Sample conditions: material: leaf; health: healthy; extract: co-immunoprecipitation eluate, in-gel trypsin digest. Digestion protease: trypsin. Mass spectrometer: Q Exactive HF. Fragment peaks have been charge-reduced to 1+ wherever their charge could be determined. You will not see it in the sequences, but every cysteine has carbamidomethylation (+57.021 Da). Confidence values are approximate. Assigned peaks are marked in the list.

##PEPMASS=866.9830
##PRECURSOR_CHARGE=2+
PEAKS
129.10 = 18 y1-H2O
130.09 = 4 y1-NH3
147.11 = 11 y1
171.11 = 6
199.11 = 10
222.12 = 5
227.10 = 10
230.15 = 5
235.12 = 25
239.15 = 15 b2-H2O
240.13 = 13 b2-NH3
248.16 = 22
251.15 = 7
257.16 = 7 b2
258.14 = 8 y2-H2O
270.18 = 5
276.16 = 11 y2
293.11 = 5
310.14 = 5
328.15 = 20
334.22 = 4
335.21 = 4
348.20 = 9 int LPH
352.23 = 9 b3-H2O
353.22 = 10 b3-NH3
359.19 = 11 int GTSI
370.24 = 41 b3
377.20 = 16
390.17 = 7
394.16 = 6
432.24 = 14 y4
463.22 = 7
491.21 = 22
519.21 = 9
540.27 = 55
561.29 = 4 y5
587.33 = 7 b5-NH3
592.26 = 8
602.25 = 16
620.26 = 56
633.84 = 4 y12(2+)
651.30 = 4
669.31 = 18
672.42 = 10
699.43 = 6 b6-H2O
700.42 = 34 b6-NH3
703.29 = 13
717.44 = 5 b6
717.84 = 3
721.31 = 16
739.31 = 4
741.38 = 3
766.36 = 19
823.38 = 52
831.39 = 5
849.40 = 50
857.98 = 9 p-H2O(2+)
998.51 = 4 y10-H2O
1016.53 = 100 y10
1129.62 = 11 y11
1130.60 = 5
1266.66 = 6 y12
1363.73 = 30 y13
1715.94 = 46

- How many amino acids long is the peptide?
  Length: 16 residues.

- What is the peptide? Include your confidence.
  QKLPHLPGTSIEGVEK (very strong, 99%)